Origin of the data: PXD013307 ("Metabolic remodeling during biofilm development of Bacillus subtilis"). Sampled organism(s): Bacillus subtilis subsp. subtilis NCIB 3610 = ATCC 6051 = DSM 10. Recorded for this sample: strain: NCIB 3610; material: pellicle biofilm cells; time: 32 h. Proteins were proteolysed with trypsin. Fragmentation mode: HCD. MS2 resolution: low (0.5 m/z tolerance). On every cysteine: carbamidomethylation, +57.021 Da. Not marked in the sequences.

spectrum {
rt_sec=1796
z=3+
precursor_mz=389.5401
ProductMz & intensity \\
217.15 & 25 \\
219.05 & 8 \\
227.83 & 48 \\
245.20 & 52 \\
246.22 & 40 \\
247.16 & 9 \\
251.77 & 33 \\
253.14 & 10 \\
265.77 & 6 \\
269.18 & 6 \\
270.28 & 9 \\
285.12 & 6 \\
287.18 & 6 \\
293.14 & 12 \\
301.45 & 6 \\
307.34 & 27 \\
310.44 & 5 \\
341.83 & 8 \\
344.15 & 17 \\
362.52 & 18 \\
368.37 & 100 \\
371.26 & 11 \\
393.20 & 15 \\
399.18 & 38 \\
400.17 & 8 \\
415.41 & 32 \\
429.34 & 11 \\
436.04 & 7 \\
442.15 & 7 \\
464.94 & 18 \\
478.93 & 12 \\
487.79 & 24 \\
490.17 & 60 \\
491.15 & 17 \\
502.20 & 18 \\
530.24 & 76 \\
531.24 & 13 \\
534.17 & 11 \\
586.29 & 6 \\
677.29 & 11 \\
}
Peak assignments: y3 +FVK (393.20), y4 +P (490.17), b2 +LR (270.28), b3 +E (399.18), b4 +M (530.24), b4(2+) (265.77), b5 +M[+15.9949] (677.29), b2-NH3 (253.14), a3 (371.26), b3 M+1 (400.17), y4 M+1 (491.15), b4 M+1 (531.24)
Proposed peptide: LREMM[+15.9949]PFVK, probability 95%
Modified residues: oxidation on M5
Chemical formula: C52H87N13O13S2
Intensity explained: 32%
Cleavages seen: 5 of 8
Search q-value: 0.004
Precursor neutral mass: 1165.598 Da